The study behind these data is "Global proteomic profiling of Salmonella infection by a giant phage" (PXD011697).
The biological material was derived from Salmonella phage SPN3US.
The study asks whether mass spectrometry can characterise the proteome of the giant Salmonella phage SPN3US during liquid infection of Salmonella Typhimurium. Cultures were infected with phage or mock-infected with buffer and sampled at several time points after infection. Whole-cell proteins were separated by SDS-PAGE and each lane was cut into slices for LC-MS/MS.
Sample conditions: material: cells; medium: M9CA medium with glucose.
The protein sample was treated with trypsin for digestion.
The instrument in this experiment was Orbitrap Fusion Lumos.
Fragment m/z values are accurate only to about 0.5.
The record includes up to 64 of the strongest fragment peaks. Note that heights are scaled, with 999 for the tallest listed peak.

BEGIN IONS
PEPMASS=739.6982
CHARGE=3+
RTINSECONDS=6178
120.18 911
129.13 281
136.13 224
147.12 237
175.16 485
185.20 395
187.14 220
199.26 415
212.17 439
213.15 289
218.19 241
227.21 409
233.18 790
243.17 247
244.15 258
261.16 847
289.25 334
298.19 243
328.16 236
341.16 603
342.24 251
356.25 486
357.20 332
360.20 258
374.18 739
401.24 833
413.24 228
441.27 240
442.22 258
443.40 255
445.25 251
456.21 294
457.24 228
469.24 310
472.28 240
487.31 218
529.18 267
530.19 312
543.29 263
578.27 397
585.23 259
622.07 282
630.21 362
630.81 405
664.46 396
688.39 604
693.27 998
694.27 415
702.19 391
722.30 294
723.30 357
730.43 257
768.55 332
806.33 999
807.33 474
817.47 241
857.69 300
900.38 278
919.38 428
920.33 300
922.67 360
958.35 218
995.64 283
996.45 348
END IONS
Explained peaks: y1-18 (129.13) | y1 (147.12) | y2 (218.19) | b2 (261.16) | y3 (289.25) | y4 (360.20) | b3 (374.18) | b4-18 (469.24) | b4 (487.31) | y6 (578.27) | b11(2+) (585.23) | y12(2+) (630.81) | y7 (693.27) | y7 iso1 (694.27) | b7 (730.43) | y8 (806.33) | y8 iso1 (807.33) | y9 (919.38) | y9 iso1 (920.33) | y18(2+) (922.67) | b9 (958.35)
Top candidate: EMLIADGIDPNELLN(deam)SMAAAK, firm, 99%
Calculated mass: 2216.0705 Da | Error: +1.0 ppm | Share of listed intensity explained: 37% | Bonds covered: 14 of 20 | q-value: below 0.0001 | Measured neutral mass: 2216.073 Da | Residues the ladder does not order: E1-M2, A5-G7, I8-D9, P10-N11, S16-M17